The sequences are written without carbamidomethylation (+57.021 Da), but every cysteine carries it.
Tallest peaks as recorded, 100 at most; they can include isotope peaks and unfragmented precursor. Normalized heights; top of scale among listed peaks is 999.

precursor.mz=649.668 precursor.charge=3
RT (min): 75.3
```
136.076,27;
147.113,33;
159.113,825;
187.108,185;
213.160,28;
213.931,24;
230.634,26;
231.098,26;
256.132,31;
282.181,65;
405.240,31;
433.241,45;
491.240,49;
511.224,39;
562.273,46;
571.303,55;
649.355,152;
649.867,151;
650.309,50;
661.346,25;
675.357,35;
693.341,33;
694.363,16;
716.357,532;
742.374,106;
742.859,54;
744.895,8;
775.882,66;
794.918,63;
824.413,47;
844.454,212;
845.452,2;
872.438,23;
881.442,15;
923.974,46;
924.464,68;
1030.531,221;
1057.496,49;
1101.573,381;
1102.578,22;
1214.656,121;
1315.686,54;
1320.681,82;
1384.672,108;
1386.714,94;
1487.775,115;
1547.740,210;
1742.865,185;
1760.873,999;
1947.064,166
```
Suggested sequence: SVGDTTATLAWKPGETGQK
Probability correct: 0.99
Modified residues: none; Formula: C84H135N23O30; Calculated mass: 1945.9745 Da; Explained intensity: 69%; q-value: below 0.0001; Neutral mass: 1945.982 Da
Explained peaks: y1 = 147.11; a2 = 159.11; b2 = 187.11; int ET = 231.10; y4 = 433.24; y5 = 562.27; y7 = 716.36; y15++ = 794.92; y8 = 844.45; y8 M+1 = 845.45; y17-NH3++ = 872.44; y9 = 1030.53; y10 = 1101.57; y10 M+1 = 1102.58; y11 = 1214.66; y12 = 1315.69; y13 = 1386.71; y14 = 1487.78; y17-H2O = 1742.87; y17 = 1760.87

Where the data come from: Source species: Salmonella enterica subsp. enterica serovar Typhimurium str. 14028S. Digested with trypsin. Mass spectrometer: Q Exactive.